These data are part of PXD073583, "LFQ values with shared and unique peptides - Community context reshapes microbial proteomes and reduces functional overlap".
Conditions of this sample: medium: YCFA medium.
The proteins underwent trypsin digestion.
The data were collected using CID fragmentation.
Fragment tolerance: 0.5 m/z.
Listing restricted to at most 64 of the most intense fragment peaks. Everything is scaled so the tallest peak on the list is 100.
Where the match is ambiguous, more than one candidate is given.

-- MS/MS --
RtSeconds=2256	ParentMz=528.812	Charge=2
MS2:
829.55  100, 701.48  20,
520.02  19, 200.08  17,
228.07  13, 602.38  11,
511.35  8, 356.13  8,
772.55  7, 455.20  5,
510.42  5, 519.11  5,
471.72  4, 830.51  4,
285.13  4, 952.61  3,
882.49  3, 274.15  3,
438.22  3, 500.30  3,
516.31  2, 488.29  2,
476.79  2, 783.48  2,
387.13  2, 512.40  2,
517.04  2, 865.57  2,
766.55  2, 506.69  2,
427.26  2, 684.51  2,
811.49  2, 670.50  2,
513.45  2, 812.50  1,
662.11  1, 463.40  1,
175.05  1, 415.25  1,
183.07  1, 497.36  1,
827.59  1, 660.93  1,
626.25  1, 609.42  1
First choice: NIGAVNTLVR (confident)
Mods: none | Calculated monoisotopic mass: 1055.6087 Da | Intensity explained: 79% | Bond coverage: 8 of 9 | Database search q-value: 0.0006 | Source protein: Multifunctional fusion protein (aroK, A0A1M5TSE4) | Protein's organism: Butyrivibrio fibrisolvens | Order taken from the database: T7-L8
Peak labels: y8 = 829.55 | y6 = 701.48 | precursor-H2O^2+ = 520.02 | a2 = 200.08 | b2 = 228.07 | y5 = 602.38 | b4 = 356.13 | y7 = 772.55 | b5 = 455.20 | y9^2+ = 471.72 | y8 13C = 830.51 | b3 = 285.13 | b9 = 882.49 | y2 = 274.15 | b5-NH3 = 438.22 | y4 = 488.29 | b8 = 783.48 | y1 = 175.05